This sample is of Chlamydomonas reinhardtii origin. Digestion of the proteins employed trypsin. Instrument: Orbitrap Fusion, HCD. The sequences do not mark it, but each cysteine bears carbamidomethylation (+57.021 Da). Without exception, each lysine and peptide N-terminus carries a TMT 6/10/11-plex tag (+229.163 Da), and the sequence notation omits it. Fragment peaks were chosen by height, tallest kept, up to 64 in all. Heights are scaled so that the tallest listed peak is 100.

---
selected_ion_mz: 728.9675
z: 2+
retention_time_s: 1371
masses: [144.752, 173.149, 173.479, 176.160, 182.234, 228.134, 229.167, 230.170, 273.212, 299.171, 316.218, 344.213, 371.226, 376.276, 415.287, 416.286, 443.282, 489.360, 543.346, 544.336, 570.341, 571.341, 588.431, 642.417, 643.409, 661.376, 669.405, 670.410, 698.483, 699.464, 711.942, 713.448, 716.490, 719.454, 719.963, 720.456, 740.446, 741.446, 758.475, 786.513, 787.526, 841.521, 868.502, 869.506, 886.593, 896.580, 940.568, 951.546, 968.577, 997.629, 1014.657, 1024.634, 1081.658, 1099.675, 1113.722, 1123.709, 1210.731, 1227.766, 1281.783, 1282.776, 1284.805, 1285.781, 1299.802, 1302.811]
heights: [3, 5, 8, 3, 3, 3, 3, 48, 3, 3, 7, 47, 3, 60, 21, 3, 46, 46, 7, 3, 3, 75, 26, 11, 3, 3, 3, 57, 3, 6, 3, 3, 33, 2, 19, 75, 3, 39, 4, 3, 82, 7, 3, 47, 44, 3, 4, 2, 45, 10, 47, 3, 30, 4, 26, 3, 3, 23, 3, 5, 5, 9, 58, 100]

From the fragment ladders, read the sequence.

The uncharged mass of the precursor at m/z 728.9675 (2+) is 1455.920 Da.

For the y series, read from the C-terminus and start from water plus a proton (19.018):
y1 376.276: +357.258 = K(+229.16)
y2 489.360: +113.084 = L/I
y3 588.431: +99.071 = V
y4 716.490: +128.059 = Q
y5 787.526: +71.036 = A
y6 886.593: +99.067 = V
y7 1014.657: +128.064 = Q
y8 1113.722: +99.065 = V
Gap between the last y ion and the whole peptide (MH+): 343.21 = N with the terminal +229.16

b-ion series, N-terminus onward, starting at 1.007 (a proton):
b1 344.213: +343.206 = N with the terminal +229.16
b2 443.282: +99.069 = V
b3 571.341: +128.059 = Q
b4 670.410: +99.069 = V
b5 741.446: +71.036 = A
b6 869.506: +128.060 = Q
b7 968.577: +99.071 = V
b8 1081.658: +113.081 = L/I
Last b -> MH+ - H2O (whole peptide): 357.26 = K(+229.16)

The spectrum matches NVQVAQVLK, whose calculated mass is 1455.918 Da. Caveat: nothing in these steps tells L from I.

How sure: 0.99
Matched peaks: {"787.526": "y5", "720.456": "parent-NH3^2", "571.341": "b3", "376.276": "y1", "670.410": "b4", "230.170": "intact tag", "344.213": "b1", "869.506": "b6", "1014.657": "y7", "443.282": "b2", "489.360": "y2", "968.577": "b7", "886.593": "y6", "741.446": "b5", "716.490": "y4", "1081.658": "b8", "588.431": "y3", "1113.722": "y8", "415.287": "a2", "719.963": "parent-H2O^2", "642.417": "a4", "997.629": "y7-NH3", "543.346": "a3", "316.218": "a1", "699.464": "y4-NH3", "299.171": "QVA internal", "228.134": "VQ internal", "713.448": "a5", "951.546": "b7-NH3"}